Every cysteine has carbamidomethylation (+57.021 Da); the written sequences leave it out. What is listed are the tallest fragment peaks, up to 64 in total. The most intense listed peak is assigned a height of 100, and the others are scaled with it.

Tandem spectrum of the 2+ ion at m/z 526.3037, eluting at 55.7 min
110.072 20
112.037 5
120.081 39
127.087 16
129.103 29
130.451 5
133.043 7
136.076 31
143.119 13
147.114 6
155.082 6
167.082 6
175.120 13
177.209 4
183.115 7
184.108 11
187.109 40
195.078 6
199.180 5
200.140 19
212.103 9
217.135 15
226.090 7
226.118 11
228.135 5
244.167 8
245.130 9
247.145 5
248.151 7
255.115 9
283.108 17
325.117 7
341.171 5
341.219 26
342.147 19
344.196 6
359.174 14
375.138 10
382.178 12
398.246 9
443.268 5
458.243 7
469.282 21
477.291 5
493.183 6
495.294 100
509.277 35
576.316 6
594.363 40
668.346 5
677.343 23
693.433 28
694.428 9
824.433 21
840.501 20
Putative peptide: NPFVVPGPPK
Estimated probability: 99%
Competing matches: none
Chemical formula: C51H78N12O12
Precursor error: +6.3 ppm
Backbone bonds with an ion: 9 of 9
Measured neutral mass: 1050.593 Da
Stretches of unproven order: none
Peaks accounted for: imm(F) at 120.081, int. PG-CO at 127.087, y1-H2O at 129.103, y1 at 147.114, int. PG at 155.082, a2 at 184.108, b2-NH3 at 195.078, b2 at 212.103, int. PF-CO at 217.135, y2 at 244.167, int. PF at 245.130, int. FV at 247.145, y5^2 at 248.151, y3 at 341.219, b3-NH3 at 342.147, int. PFV at 344.196, b3 at 359.174, y4 at 398.246, int. PFVV at 443.268, b4 at 458.243, y9^2 at 469.282, y5 at 495.294, y6 at 594.363, y7 at 693.433, y8 at 840.501

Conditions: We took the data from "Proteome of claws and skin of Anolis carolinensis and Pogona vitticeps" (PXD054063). Organisms in this study: Anolis carolinensis and Pogona vitticeps. Conditions of this sample: material: back skin. The proteins were cleaved with trypsin. The mass spectrometer used was Orbitrap Exploris 480, with HCD as the fragmentation method.